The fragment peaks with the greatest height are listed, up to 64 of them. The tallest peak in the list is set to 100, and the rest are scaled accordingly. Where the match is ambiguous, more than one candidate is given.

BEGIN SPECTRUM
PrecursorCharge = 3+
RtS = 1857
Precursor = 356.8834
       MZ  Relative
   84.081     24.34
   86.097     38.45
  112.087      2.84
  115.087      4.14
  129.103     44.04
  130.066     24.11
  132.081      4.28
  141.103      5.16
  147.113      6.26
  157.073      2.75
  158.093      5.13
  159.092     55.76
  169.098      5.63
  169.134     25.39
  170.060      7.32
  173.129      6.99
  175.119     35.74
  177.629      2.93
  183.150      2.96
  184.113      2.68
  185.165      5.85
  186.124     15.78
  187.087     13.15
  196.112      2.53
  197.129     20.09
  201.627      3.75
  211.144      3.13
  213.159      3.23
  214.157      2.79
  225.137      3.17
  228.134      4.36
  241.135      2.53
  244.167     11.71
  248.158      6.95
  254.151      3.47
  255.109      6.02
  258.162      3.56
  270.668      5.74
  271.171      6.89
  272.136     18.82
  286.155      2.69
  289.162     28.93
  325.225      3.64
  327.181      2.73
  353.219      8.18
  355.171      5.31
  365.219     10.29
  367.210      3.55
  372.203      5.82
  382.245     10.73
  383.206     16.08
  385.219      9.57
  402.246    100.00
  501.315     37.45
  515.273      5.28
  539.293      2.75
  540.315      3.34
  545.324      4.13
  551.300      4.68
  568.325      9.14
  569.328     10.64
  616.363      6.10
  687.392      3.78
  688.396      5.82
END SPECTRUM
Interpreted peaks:
| m/z | ion |
|---|---|
| 402.246 | y3 |
| 159.092 | imm(W) |
| 86.097 | imm(L/I) |
| 501.315 | y4 |
| 175.119 | y1 |
| 289.162 | y2 |
| 169.134 | int. PV-CO |
| 84.081 | imm(K-NH3) |
| 197.129 | int. PV |
| 272.136 | y2-NH3 |
| 383.206 | int. PVW |
| 186.124 | b2 |
| 382.245 | b4 |
| 365.219 | b4-NH3 |
| 385.219 | y3-NH3 |
| 568.325 | b5 |
| 185.165 | int. VL-CO |
| 169.098 | b2-NH3 |
| 158.093 | y1-NH3 |
| 551.300 | b5-NH3 |
| 228.134 | int. LN |
| 687.392 | y5 |
| 201.627 | y3²⁺ |
| 325.225 | int. KPV |
| 258.162 | int. VW-CO |
| 213.159 | int. VL |
| 112.087 | imm(R-NH3) |
| 286.155 | int. VW |
Peptide call: GKPVWVLNR
Confidence: firm, 98%
PTMs: none
Molecular formula: C50H81N15O11
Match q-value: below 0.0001
Residues whose order the peaks leave open: G1-K2, P3-V4

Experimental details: The sample was taken from Burkholderia sp. H5.7(2011). The sample: strain: SRS-46; genome: SAMN08567954; material: cells; treatment: uranyl nitrate; dose: 1000 µM uranium; time: 1 day; medium: 4 M medium with 0.04% yeast extract. Enzyme: trypsin. For these measurements the instrument was Q Exactive.